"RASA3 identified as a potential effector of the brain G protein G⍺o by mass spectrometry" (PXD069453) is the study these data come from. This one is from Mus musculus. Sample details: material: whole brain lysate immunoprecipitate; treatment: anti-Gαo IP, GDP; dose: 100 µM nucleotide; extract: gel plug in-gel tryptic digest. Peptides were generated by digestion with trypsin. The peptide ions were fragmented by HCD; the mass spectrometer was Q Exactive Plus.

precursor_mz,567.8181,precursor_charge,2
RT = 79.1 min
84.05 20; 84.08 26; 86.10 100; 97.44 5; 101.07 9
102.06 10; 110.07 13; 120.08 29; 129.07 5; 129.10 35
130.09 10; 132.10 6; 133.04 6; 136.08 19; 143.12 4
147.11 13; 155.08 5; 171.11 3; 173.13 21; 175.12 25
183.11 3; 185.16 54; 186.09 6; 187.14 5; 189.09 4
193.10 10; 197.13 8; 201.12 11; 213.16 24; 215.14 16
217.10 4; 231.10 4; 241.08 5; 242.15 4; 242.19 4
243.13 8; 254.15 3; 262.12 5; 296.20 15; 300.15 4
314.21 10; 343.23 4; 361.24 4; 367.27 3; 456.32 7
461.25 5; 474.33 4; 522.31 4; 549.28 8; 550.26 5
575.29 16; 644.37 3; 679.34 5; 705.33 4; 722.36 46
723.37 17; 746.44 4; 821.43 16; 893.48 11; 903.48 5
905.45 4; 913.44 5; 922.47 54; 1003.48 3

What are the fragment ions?
- 86.10: imm. L/I
- 922.47: y(8)
- 185.16: a(2)
- 722.36: y(6)
- 120.08: imm. F
- 175.12: y(1)
- 213.16: b(2)
- 173.13: TV-CO internal
- 84.05: imm. Q-NH3
- 821.43: y(7)
- 215.14: IT internal
- 575.29: y(5)
- 296.20: b(3)-H2O
- 201.12: TV internal
- 314.21: b(3)
- 101.07: imm. Q
- 197.13: IT-H2O internal
- 187.14: IT-CO internal
- 461.25: y(4)
- 262.12: FN internal
- 705.33: y(6)-NH3
- 905.45: y(8)-NH3
- 183.11: TV-H2O internal

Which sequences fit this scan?
VITVFNSAQR (99%)

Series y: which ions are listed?
y1, y4, y5, y6, y7 and y8.

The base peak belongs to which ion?
m/z 86.10 represents imm. L/I, namely the immonium ion of leucine or isoleucine.

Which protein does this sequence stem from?
Myotubularin-related protein 13 (Sbf2, E9PXF8), residues 540 to 549.